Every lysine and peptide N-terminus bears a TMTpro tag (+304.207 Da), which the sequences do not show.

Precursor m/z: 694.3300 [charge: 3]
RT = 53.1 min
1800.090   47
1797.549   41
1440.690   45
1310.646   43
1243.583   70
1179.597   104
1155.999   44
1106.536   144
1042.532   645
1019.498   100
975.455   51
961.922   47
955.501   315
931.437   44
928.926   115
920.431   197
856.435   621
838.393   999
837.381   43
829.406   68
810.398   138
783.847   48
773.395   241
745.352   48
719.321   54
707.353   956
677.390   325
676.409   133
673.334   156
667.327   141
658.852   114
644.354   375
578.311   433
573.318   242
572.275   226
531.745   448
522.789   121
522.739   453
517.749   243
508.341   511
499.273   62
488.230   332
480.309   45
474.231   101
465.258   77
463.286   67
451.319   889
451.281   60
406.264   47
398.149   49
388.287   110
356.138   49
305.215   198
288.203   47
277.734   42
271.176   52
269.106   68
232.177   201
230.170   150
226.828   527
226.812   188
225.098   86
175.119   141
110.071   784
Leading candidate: TGDEMHSVM[+15.9949]EAGPMLR
Certainty: high
Share of listed intensity explained: 65% | Cleavages seen: 13 of 15 | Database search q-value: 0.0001 | Precursor neutral mass: 2079.968 Da | Order not shown by the fragments: G12-M14
Annotated peaks:
110.071	H immonium
175.119	y_1+
225.098	internal HS
269.106	internal MH
271.176	y_2-NH3+
288.203	y_2+
305.215	tag ion
356.138	internal MHS
398.149	internal EMH
406.264	b_1+
463.286	b_2+
488.230	b_6++
499.273	y_4-NH3+
522.739	b_7-H2O++
531.745	b_7++
572.275	b_8-H2O++
573.318	y_5+
578.311	b_3+
644.354	y_6+
707.353	b_4+
719.321	b_10++
773.395	y_7+
810.398	a_5+
838.393	b_5+
856.435	y_8-CH4SO+
920.431	y_8+
955.501	y_9-CH4SO+
975.455	b_6+
1019.498	y_9+
1042.532	y_10-CH4SO+
1106.536	y_10+
1179.597	y_11-CH4SO+
1243.583	y_11+

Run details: Cleaved with trypsin. Mass spectrometer used: Orbitrap Fusion Lumos.